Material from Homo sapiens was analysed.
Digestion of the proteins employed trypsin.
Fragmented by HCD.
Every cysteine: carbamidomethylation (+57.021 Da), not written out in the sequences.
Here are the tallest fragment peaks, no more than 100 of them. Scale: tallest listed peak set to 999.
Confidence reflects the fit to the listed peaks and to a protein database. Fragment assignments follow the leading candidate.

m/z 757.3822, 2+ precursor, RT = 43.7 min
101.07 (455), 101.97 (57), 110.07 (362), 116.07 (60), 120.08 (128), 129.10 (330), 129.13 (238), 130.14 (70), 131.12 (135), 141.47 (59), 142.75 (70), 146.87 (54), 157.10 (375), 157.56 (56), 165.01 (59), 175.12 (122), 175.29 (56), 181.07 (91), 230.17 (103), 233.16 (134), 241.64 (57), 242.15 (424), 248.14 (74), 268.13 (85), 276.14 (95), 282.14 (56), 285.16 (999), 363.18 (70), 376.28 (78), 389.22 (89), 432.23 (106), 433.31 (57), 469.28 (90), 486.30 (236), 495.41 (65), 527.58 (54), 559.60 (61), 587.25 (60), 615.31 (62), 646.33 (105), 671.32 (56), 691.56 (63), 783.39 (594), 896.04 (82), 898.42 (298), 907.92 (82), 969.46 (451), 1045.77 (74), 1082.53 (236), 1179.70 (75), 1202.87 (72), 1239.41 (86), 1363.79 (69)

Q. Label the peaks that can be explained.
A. 101.07 [immonium Q]; 110.07 [immonium H]; 120.08 [immonium F]; 129.10 [a1]; 157.10 [b1]; 175.12 [y1]; 248.14 [int. QF-CO]; 268.13 [b2-NH3]; 276.14 [int. QF]; 285.16 [b2]; 389.22 [int. QFI]; 432.23 [b3]; 469.28 [y4-NH3]; 486.30 [y4]; 615.31 [y10²⁺]; 646.33 [y5]; 783.39 [y6]; 898.42 [y7]; 969.46 [y8]

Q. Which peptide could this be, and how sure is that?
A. [+43.0058]-LQFIADHCPTLR
Match probability: 99%
Close rivals: none

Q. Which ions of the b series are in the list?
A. b1, b2 and b3.

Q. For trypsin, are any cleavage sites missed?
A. No.

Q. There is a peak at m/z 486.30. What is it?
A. Ion y4 is the peak at m/z 486.30: the last 4 residues (PTLR), charge 1+.